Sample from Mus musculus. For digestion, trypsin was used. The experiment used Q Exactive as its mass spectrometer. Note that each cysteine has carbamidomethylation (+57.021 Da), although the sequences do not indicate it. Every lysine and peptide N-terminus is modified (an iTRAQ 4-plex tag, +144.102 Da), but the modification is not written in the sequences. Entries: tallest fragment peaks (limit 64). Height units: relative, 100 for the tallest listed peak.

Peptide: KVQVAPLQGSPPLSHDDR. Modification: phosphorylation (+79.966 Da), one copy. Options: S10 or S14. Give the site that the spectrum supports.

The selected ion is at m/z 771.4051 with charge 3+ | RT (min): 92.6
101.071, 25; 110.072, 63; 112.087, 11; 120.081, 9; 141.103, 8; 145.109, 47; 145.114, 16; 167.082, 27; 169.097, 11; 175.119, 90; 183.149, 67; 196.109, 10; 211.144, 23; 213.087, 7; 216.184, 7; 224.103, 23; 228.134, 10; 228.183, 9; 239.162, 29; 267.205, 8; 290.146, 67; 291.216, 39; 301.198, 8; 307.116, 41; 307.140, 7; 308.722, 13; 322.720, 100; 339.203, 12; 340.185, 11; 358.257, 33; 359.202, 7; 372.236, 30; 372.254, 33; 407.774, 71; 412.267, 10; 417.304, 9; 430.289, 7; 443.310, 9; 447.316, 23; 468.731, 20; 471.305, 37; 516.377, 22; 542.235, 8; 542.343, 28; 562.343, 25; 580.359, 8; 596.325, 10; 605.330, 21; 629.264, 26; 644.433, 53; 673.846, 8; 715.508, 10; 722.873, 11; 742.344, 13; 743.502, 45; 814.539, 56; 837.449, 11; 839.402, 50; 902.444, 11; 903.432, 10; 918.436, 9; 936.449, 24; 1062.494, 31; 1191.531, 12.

Placement on S10 fits y5 at 629.264, y7 at 839.402 and y8 at 936.449; placement on S14 does not. The modification is on S10: KVQVAPLQGS[Phospho]PPLSHDDR.

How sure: almost certain
Peak identities:
- 101.071: immonium Q
- 110.072: immonium H
- 112.087: immonium R-NH3
- 141.103: internal-AP-CO
- 145.109: tag ion
- 169.097: internal-AP
- 175.119: y1
- 183.149: internal-PL-CO
- 211.144: internal-PL
- 228.134: internal-VQ
- 290.146: y2
- 322.720: b3++
- 339.203: internal-PLQ
- 372.254: b4++
- 407.774: b5++
- 417.304: b1
- 468.731: y8++
- 516.377: b2
- 542.235: y4
- 629.264: y5
- 644.433: b3
- 715.508: a4
- 742.344: y6
- 743.502: b4
- 814.539: b5
- 839.402: y7
- 918.436: y8-H2O
- 936.449: y8
- 1062.494: y10-H3PO4